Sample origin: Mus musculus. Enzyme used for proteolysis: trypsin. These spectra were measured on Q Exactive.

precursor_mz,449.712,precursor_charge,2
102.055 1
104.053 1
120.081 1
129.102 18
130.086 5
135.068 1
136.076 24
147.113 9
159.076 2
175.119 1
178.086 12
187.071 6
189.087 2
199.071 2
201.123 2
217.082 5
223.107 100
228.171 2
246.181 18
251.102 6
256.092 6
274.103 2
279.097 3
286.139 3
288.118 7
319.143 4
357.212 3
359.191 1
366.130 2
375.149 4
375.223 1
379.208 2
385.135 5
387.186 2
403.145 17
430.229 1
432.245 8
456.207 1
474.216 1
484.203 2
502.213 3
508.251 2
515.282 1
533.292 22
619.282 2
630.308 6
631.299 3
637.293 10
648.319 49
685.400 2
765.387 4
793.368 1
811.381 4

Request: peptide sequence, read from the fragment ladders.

The precursor m/z of 449.712 at charge 2+ translates to a neutral mass of 897.409 Da.

y-ion series, C-terminus onward, starting at 19.018 (water plus a proton):
y1 147.113: +128.095 = K
y2 246.181: +99.068 = V
y3 375.223: +129.042 = E
y4 432.245: +57.022 = G
y5 533.292: +101.047 = T
y6 648.319: +115.027 = D
y7 811.381: +163.062 = Y
Subtract the last y ion from the whole peptide (MH+): 87.04 = S

b fragments, read from the N-terminus, starting with one proton (1.007):
b2 251.102: +250.095 = maybe S + Y; order not shown
b3 366.130: +115.028 = D

Peptide match SYDTGEVK; calc. mass 897.408 Da.

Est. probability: 0.99
Matched peaks:
* 102.055 = imm(E)
* 129.102 = y1-H2O
* 130.086 = y1-NH3
* 136.076 = imm(Y)
* 147.113 = y1
* 159.076 = internal TG
* 187.071 = internal GE
* 189.087 = internal DT-CO
* 199.071 = internal DT-H2O
* 217.082 = internal DT
* 223.107 = a2
* 228.171 = y2-H2O
* 246.181 = y2
* 251.102 = b2
* 256.092 = internal DTG-H2O
* 274.103 = internal DTG
* 279.097 = internal YD
* 286.139 = internal GEV
* 288.118 = internal TGE
* 357.212 = y3-H2O
* 366.130 = b3
* 375.223 = y3
* 387.186 = internal TGEV
* 403.145 = internal DTGE
* 432.245 = y4
* 515.282 = y5-H2O
* 533.292 = y5
* 630.308 = y6-H2O
* 648.319 = y6
* 793.368 = y7-H2O
* 811.381 = y7